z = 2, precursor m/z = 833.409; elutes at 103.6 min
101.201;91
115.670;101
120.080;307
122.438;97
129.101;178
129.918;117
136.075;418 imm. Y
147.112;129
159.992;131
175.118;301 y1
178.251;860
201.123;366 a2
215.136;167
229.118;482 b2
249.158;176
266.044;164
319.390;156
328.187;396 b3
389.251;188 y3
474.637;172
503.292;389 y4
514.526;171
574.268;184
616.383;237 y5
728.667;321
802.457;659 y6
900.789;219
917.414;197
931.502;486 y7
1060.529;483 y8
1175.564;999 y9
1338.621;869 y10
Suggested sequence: LDVYDEEWLNTIR, 99%
Mods: none; Elemental formula: C75H112N18O25; Monoisotopic mass: 1664.8046 Da; Intensity explained: 61%; Cleavages seen: 10 of 12; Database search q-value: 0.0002; Order not shown by the fragments: L1-D2, T11-I12

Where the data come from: Sample conditions: organism: Saccharomyces cerevisiae. Peptides were produced with trypsin as the protease. Fragmentation by HCD.